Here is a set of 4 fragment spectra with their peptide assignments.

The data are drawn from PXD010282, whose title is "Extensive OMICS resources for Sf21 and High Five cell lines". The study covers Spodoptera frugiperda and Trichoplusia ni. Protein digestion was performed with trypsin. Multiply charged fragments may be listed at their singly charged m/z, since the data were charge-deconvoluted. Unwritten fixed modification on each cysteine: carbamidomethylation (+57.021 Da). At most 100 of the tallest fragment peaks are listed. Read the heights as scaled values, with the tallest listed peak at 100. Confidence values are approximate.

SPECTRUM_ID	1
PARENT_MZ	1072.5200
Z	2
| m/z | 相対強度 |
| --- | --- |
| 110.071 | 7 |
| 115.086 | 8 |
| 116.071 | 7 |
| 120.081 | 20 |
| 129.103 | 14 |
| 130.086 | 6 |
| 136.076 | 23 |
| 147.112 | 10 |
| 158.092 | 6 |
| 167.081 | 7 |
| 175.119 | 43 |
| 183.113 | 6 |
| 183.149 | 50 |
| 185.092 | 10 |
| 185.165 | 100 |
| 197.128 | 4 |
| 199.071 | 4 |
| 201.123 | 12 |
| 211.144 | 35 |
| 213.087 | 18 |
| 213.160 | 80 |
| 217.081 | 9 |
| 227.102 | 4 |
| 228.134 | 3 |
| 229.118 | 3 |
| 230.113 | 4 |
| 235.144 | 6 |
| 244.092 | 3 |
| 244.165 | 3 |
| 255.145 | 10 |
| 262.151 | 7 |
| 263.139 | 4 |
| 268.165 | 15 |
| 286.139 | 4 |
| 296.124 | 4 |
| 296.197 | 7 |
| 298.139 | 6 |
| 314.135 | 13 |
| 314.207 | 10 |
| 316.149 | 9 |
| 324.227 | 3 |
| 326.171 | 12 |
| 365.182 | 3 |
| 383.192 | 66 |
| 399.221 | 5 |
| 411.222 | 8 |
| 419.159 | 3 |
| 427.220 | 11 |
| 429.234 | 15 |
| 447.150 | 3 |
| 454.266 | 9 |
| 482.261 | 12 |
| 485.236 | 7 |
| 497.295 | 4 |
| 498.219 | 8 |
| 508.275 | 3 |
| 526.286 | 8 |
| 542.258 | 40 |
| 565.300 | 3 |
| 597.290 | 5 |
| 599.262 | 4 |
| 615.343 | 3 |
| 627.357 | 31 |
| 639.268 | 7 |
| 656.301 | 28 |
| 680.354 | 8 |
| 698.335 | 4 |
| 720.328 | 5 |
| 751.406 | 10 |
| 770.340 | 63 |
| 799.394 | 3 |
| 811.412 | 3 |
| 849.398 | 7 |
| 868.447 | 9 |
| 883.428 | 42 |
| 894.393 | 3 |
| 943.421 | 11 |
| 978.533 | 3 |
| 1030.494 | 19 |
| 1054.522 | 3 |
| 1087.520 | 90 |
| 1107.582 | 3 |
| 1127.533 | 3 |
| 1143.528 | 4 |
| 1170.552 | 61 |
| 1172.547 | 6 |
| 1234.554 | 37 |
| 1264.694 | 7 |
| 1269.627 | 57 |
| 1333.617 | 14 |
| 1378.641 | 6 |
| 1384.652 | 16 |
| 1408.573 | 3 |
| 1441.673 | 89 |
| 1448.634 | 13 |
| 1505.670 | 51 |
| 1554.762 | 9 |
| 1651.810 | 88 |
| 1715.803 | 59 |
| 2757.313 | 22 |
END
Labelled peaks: 175.119 [y1], 262.151 [y2], 1234.554 [y10], 1333.617 [y11], 1448.634 [y12], 1505.670 [y13], 1715.803 [y15], 213.160 [b2], 314.207 [b3], 429.234 [b4], 526.286 [b5], 811.412 [b8], 158.092 [y1-NH3], 296.197 [b3-H2O], 411.222 [b4-H2O], 508.275 [b5-H2O], 185.165 [a2], 268.165 [internal-PLG], 286.139 [internal-LGD], 296.124 [internal-TDP-H2O], 298.139 [internal-VTD-H2O], 314.135 [internal-TDP], 316.149 [internal-VTD], 326.171 [internal-DPL], 383.192 [internal-DPLG], 427.220 [internal-TDPL], 482.261 [internal-PLGDV], 120.081 [imm(F)], 136.076 [imm(Y)]
Plausible peptides:
#1 LVTDPLGDVM[Dioxidation]GFINNYTSR: probable

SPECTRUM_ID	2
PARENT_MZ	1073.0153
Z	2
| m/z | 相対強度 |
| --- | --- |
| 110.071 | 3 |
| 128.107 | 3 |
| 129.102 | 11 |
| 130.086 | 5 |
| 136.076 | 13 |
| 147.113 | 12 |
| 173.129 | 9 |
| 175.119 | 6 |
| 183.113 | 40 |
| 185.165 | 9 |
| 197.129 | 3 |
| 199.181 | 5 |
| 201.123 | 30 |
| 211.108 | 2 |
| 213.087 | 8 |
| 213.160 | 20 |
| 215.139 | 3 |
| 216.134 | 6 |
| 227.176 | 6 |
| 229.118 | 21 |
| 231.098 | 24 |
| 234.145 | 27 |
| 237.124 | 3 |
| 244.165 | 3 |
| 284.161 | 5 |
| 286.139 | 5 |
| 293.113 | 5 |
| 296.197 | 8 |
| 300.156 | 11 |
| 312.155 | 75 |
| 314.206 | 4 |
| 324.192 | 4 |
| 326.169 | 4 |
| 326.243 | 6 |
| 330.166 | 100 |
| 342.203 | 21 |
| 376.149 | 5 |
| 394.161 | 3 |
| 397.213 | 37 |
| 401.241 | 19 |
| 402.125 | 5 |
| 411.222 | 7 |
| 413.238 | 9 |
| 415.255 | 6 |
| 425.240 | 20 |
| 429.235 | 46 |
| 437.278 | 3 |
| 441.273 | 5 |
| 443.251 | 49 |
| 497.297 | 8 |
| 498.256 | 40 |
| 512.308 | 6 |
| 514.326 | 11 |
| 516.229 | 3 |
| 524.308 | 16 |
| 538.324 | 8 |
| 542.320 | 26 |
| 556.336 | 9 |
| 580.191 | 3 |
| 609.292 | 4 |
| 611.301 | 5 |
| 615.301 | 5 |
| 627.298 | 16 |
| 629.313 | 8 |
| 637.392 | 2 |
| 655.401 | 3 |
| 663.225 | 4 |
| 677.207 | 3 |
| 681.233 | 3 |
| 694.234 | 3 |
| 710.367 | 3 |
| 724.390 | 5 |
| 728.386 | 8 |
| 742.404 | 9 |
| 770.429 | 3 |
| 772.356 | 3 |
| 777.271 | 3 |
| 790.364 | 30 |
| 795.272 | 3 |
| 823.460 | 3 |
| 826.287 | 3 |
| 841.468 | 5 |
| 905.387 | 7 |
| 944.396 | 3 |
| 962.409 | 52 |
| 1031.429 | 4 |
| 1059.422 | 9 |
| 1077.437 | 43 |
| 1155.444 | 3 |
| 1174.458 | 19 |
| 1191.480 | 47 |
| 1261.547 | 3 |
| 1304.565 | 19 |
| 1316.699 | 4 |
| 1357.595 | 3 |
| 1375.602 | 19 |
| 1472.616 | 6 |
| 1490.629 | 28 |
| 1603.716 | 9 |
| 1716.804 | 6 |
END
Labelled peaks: 147.113 [y1], 234.145 [y2], 498.256 [y4], 627.298 [y5], 790.364 [y6], 905.387 [y7], 962.409 [y8], 1077.437 [y9], 1191.480 [y10], 1304.565 [y11], 1375.602 [y12], 1490.629 [y13], 1603.716 [y14], 1716.804 [y15], 201.123 [b2], 330.166 [b3], 429.235 [b4], 542.320 [b5], 655.401 [b6], 770.429 [b7], 841.468 [b8], 129.102 [y1-H2O], 130.086 [y1-NH3], 216.134 [y2-H2O], 609.292 [y5-H2O], 772.356 [y6-H2O], 944.396 [y8-H2O], 1059.422 [y9-H2O], 1174.458 [y10-NH3], 1357.595 [y12-H2O], 1472.616 [y13-H2O], 183.113 [b2-H2O], 312.155 [b3-H2O], 411.222 [b4-H2O], 524.308 [b5-H2O], 637.392 [b6-H2O], 823.460 [b8-H2O], 173.129 [a2], 401.241 [a4], 514.326 [a5], 185.165 [internal-VL-CO], 199.181 [internal-LI-CO], 211.108 [internal-EV-H2O], 213.087 [internal-TE-H2O], 213.160 [internal-VL], 227.176 [internal-LI], 229.118 [internal-EV], 231.098 [internal-TE], 293.113 [internal-YE], 300.156 [internal-IDA], 324.192 [internal-EVL-H2O], 326.243 [internal-VLI], 342.203 [internal-EVL], 376.149 [internal-YET-H2O], 394.161 [internal-YET], 402.125 [internal-NN[Deamidated]GD], 413.238 [internal-LIDA], 441.273 [internal-VLID], 443.251 [internal-TEVL], 136.076 [imm(Y)]
Plausible peptides:
#1 VTEVLIDAINN[Deamidated]GDYETYSK: confident
Protein: calcium/calmodulin-dependent protein kinase (LOC118261989, A0A2H1VUL8)

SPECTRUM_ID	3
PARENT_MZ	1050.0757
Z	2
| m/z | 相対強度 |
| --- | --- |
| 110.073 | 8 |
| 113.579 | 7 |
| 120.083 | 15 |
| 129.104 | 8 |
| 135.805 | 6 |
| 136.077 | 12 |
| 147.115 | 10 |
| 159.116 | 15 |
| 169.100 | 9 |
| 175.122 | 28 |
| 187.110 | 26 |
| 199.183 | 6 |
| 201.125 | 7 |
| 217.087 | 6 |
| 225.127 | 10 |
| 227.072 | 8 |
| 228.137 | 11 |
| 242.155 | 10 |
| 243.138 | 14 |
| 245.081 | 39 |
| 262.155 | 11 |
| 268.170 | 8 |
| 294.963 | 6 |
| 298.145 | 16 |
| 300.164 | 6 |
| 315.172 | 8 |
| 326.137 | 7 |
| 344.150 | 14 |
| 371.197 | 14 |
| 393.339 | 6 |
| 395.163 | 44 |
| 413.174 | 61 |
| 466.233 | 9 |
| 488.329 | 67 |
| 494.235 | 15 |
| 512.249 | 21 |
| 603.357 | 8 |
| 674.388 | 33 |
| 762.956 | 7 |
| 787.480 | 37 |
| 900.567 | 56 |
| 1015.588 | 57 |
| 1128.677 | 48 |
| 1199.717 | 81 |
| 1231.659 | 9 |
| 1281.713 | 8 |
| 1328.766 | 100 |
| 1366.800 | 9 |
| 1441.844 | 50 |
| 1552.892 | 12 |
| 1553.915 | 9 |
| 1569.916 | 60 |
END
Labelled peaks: 175.122 [y1], 262.155 [y2], 488.329 [y4], 603.357 [y5], 674.388 [y6], 787.480 [y7], 900.567 [y8], 1015.588 [y9], 1128.677 [y10], 1199.717 [y11], 1328.766 [y12], 1441.844 [y13], 1569.916 [y14], 245.081 [b2], 344.150 [b3], 1552.892 [y14-NH3], 227.072 [b2-H2O], 326.137 [b3-H2O], 413.174 [b4-H2O], 512.249 [b5-H2O], 217.087 [a2], 159.116 [internal-VS-CO], 169.100 [internal-VS-H2O], 187.110 [internal-VS], 201.125 [internal-LS], 225.127 [internal-LE-H2O], 228.137 [internal-VQ], 242.155 [internal-QL], 243.138 [internal-LE], 300.164 [internal-ALD], 315.172 [internal-SVQ], 371.197 [internal-QLE], 1553.915 [y14-NH3 iso1]
Plausible peptides:
#1 EDVSVQLEALDILADLLSR: probable

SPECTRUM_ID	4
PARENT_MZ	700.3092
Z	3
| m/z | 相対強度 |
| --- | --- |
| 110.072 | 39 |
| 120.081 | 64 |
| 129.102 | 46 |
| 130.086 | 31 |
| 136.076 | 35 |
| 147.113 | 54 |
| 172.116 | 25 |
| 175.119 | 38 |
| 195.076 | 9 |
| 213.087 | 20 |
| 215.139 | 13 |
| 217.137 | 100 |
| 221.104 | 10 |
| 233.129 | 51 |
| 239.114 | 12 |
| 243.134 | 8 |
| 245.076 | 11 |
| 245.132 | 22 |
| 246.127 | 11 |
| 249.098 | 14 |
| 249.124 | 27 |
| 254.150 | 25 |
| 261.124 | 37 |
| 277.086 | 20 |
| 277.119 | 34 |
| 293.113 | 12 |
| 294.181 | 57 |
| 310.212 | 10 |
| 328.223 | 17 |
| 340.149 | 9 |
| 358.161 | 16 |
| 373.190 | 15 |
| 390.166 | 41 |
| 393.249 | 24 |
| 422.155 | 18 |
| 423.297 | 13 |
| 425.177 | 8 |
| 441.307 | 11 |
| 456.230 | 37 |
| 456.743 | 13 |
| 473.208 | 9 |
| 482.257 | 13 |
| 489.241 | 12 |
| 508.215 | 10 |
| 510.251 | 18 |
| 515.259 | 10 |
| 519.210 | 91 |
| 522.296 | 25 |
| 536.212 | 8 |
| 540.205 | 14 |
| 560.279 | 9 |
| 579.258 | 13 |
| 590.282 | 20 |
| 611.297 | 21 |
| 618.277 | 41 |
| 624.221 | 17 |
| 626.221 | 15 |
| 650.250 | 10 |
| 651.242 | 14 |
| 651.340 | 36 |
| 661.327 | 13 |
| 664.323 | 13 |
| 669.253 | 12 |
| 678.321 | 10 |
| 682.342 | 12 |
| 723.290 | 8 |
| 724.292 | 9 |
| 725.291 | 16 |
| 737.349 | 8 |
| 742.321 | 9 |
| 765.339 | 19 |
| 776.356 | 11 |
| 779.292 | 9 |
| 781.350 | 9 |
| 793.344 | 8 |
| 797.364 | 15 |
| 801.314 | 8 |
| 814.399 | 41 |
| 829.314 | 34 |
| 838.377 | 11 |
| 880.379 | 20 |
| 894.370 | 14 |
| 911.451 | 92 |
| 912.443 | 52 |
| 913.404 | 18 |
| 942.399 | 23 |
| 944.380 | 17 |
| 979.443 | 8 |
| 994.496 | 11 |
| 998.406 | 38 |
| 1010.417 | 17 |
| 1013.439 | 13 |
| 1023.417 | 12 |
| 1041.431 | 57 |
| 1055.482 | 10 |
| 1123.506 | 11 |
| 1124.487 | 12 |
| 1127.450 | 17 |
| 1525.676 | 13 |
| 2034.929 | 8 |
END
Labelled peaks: 147.113 [y1], 294.181 [y2], 393.249 [y3], 522.296 [y4], 651.340 [y5], 814.399 [y6], 911.451 [y7], 456.230 [y7 2+], 245.132 [b2], 373.190 [b3], 510.251 [b4], 611.297 [b5], 797.364 [b7], 1041.431 [b9], 129.102 [y1-H2O], 130.086 [y1-NH3], 994.496 [y8-CH4SO], 1525.676 [y13-CH4SO], 664.323 [b6-H2O], 894.370 [b8-H2O], 1023.417 [b9-H2O], 217.137 [a2], 482.257 [a4], 1013.439 [a9], 340.149 [internal-EEV-H2O], 358.161 [internal-EEV], 390.166 [internal-PYE], 422.155 [internal-YEE], 425.177 [internal-HTAD], 519.210 [internal-PYEE], 618.277 [internal-PYEEV], 765.339 [internal-PYEEVF], 110.072 [imm(H)], 120.081 [imm(F)], 136.076 [imm(Y)], 912.443 [y7 iso1]
Plausible peptides:
#1 MIQHTADDEM[Oxidation]PYEEVFK: confident
Protein: Uncharacterized protein LOC118279006 (LOC118279006, A0A9R0F3W3)